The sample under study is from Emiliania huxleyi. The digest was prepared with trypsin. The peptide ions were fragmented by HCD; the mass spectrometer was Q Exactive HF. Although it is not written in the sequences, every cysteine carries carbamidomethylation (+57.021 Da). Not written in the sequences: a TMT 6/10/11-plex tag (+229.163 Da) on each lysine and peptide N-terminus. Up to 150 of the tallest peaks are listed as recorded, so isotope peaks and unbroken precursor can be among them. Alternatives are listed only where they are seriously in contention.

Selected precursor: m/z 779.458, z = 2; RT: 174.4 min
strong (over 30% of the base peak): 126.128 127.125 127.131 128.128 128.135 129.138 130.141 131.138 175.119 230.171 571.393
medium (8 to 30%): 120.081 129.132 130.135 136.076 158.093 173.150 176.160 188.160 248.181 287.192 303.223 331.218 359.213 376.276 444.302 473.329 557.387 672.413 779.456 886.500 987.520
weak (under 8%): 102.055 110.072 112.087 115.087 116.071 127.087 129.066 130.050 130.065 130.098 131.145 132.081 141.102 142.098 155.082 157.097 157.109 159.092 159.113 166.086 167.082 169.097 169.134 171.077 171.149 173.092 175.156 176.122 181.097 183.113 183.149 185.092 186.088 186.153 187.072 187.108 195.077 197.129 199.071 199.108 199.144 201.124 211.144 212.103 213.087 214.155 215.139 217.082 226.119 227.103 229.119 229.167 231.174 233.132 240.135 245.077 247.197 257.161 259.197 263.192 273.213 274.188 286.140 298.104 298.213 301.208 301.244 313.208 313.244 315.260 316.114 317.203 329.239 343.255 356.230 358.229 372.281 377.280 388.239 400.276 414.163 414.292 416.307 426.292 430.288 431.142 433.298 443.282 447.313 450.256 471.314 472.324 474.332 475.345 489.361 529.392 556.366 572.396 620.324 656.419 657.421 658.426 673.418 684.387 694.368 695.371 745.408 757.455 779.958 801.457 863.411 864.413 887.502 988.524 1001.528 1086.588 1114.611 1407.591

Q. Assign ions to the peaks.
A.
175.119 y1
274.188 y2
472.324 y4
571.393 y5
757.455 y7
886.500 y8
1001.528 y9
1114.611 y10
331.218 b1
444.302 b2
557.387 b3
672.413 b4
801.457 b5
987.520 b7
1086.588 b8
157.109 y1-H2O
158.093 y1-NH3
257.161 y2-NH3
356.230 y3-NH3
426.292 b2-H2O
303.223 a1
416.307 a2
529.392 a3
779.456 p 2+
286.140 internal ADV
298.104 internal DEA-H2O
298.213 internal VVV
316.114 internal DEA
431.142 internal DEAD
102.055 Imm-E
112.087 Imm-R-NH3
230.171 intact tag
126.128 reporter
127.125 reporter
127.131 reporter
128.128 reporter
128.135 reporter
129.132 reporter
129.138 reporter
130.135 reporter
130.141 reporter
131.138 reporter
131.145 reporter
176.122 y1 iso1
231.174 intact tag iso1
572.396 y5 iso1
673.418 b4 iso1
779.958 p 2+ iso1
887.502 y8 iso1
988.524 b7 iso1

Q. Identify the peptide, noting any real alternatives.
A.
1) TLIDEADVVVVR | 0.99

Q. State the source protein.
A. Uncharacterized protein (EHUX00137_LOCUS26901, A0A7S3SU44), residues 118 to 129.